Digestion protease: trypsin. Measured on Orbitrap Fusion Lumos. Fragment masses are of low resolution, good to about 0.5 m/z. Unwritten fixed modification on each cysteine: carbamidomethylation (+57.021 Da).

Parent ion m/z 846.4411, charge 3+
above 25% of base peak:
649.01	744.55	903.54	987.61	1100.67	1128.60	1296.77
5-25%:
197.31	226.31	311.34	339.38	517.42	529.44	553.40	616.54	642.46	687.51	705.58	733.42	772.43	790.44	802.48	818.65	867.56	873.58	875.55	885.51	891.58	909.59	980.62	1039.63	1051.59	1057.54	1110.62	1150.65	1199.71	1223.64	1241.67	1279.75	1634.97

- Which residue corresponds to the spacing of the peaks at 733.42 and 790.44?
  The match is glycine (G): gap 57.02, residue mass 57.02.

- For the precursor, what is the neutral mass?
  The m/z less the proton mass (1.00728), all multiplied by 3, is 2536.301 Da.

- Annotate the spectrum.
  517.42 y5, 616.54 y6 +V, 687.51 y7 +A, 744.55 y8 +G, 873.58 y9 +E, 987.61 y10 +N, 1100.67 y11 +L, 1199.71 y12 +V, 1296.77 y13 +P, 649.01 y13++, 705.58 y14++ +L, 1634.97 y17 +PGA, 733.42 b6, 790.44 b7 +G, 1057.54 b10 +LPG, 529.44 b10++, 1128.60 b11 +A, 1241.67 b12 +L, 1279.75 y13-NH3, 772.43 b7-H2O, 885.51 b8-H2O, 1110.62 b11-H2O, 1223.64 b12-H2O, 875.55 a8

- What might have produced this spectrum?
  TCPTCLGLPGALPVLNEGAVEAAVK
Est. probability: 99%

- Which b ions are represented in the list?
  b6, b7, b10, b11 and b12.

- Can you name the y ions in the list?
  y5, y6, y7, y8, y9, y10, y11, y12, y13, y14 and y17.

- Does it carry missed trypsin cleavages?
  No missed cleavages.